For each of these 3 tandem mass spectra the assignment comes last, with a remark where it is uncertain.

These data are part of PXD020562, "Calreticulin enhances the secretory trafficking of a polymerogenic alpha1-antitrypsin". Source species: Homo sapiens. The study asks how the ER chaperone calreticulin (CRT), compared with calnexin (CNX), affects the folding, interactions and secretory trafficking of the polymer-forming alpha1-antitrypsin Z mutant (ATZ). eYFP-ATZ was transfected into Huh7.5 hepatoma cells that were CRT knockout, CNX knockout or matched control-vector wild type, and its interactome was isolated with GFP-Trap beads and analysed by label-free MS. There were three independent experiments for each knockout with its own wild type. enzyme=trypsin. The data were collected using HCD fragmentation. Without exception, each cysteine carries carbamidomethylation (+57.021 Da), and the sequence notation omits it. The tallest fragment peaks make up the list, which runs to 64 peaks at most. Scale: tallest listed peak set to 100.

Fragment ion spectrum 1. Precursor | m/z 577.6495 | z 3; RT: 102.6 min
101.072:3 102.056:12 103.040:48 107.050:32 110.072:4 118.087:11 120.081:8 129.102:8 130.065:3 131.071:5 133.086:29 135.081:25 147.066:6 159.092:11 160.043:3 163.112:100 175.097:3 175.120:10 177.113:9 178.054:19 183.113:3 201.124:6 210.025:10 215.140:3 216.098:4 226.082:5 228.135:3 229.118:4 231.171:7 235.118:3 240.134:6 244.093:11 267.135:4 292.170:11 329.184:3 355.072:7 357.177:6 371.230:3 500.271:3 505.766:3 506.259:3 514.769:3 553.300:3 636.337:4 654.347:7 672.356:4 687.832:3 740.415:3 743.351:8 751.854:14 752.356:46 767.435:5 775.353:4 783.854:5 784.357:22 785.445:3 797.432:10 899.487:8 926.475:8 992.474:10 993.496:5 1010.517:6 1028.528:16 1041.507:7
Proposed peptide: TINEVETQILTRDAK [0.40]; TVFPSREFWHRLR [0.05]; something else [0.55]
More than one sequence is compatible with the scan.
Assigned peaks, assuming the first: Imm-Q (101.072), Imm-E (102.056), y1-H2O (129.102), y2-NH3 (201.124), b2 (215.140), b3 (329.184), b9-H2O (1010.517), b9 (1028.528)

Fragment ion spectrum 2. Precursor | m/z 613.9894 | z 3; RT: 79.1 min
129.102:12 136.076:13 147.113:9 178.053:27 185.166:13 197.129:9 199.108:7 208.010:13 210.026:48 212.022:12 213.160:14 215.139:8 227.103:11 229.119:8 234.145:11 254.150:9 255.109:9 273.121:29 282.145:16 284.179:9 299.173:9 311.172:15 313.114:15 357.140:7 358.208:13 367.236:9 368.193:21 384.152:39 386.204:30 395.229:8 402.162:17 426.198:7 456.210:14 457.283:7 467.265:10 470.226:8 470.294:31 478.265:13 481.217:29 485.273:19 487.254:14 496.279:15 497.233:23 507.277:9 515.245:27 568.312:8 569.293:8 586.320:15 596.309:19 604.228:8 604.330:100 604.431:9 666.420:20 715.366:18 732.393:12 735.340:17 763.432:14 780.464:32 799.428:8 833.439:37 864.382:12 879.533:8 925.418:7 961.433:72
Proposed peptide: KEVIPVNVPEAQEEMK [0.99]
Modifications: none; Theoretical neutral mass: 1838.9448 Da; Precursor error: +0.9 ppm; From protein: Bifunctional glutamate/proline--tRNA ligase (EPRS1, P07814); Position in protein: 513-528
Assigned peaks: y1-H2O (129.102), y1 (147.113), b5^2 (284.179), int. PVN (311.172), int. PEAQ (426.198), b4 (470.294), y8^2 (481.217), b6 (666.420), y6 (735.340), b7-NH3 (763.432), b7 (780.464), y7 (864.382), b8 (879.533), y8 (961.433)

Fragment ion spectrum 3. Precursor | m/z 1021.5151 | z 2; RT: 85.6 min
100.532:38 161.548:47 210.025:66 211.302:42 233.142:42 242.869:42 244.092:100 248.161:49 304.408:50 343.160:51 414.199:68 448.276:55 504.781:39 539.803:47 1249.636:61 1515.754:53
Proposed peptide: DQVAIHEAMEQQTISITK [0.90]
Modifications: none; Theoretical neutral mass: 2041.0150 Da; Precursor error: +0.3 ppm; From protein: DNA replication licensing factor MCM6 (MCM6, Q14566); Position in protein: 469-486
Assigned peaks: b2 (244.092), y2 (248.161), b3 (343.160), b4 (414.199), y4 (448.276), y11 (1249.636), y13 (1515.754)